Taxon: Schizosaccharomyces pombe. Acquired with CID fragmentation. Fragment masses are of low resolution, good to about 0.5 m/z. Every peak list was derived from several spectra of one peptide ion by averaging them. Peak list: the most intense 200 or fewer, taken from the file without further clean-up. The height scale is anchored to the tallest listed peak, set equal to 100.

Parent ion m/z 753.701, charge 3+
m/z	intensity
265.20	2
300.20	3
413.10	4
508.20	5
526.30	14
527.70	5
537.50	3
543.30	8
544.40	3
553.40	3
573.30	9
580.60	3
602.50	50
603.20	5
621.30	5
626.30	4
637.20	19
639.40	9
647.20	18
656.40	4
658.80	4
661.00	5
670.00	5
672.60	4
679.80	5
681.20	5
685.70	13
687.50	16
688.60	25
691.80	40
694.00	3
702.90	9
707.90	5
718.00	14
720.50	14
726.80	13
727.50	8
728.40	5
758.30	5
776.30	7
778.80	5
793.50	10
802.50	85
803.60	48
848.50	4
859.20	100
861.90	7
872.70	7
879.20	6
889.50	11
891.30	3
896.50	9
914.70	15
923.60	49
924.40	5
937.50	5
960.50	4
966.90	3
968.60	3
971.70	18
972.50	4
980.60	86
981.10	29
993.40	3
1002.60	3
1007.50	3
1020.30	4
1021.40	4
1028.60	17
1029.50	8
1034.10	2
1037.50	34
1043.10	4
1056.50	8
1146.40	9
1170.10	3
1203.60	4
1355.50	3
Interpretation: GELNELVETAGGSILEHGYDR - near certain
Elemental formula: C96H151N27O36 | Calculated mass: 2258.0815 Da | Intensity explained: 64% | Species: Schizosaccharomyces pombe | Residues the ladder does not order: G1-E2, V7-E8, T9-A10, G12-S13, H17-D20
Assignments: 300.20 b3+, 526.30 b5-NH3+, 543.30 b5+, 544.40 b5+ M+1, 573.30 y16+++, 602.50 y11++, 639.40 b6-NH3+, 647.20 y5+, 656.40 b6+, 685.70 b14++ or y19-H2O+++, 688.60 y13++, 691.80 y19+++, 758.30 y6-H2O+, 776.30 y6+, 793.50 y15-H2O++, 802.50 y15++, 859.20 y16++, 889.50 y7+, 914.70 y17-H2O++, 923.60 y17++, 971.70 y18-H2O++, 980.60 y18++, 1002.60 y8+, 1037.50 y19++, 1043.10 b20++, 1056.50 b10+, 1146.40 y10+, 1203.60 y11+